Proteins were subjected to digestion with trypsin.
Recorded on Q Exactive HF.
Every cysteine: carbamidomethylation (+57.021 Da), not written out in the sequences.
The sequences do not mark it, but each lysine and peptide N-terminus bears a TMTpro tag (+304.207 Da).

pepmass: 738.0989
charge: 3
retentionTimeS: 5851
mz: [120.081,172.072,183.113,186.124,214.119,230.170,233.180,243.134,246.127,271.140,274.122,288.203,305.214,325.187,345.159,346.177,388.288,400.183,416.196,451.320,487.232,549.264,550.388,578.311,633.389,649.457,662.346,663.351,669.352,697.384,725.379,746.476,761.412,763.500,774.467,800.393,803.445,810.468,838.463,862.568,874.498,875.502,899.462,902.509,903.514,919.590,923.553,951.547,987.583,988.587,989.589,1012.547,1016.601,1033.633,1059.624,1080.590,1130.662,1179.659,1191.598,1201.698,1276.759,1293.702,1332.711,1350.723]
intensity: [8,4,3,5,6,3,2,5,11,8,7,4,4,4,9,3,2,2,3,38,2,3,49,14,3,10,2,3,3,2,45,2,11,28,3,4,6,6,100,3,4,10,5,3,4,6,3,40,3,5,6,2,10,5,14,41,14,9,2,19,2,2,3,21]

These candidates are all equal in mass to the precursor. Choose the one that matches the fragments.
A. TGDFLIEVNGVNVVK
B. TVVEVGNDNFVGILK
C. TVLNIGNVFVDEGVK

A fits best. Looking at matched b and y ions, we get 16 for A, 1 for B and 3 for C.

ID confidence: high
Assigned peaks: 120.081 [imm(F)], 172.072 [NG internal], 186.124 [VN-CO internal], 214.119 [VN internal], 243.134 [IE internal], 271.140 [VNG internal], 305.214 [intact tag], 400.183 [EVNG internal], 451.320 [y_1], 550.388 [y_2], 578.311 [b_3], 649.457 [y_3], 697.384 [a_4], 725.379 [b_4], 746.476 [y_4-NH3], 763.500 [y_4], 810.468 [a_5], 838.463 [b_5], 862.568 [y_5], 875.502 [y_13²⁺], 919.590 [y_6], 923.553 [a_6], 951.547 [b_6], 1016.601 [y_7-NH3], 1033.633 [y_7], 1080.590 [b_7], 1179.659 [b_8], 1293.702 [b_9], 1332.711 [b_10-H2O], 1350.723 [b_10]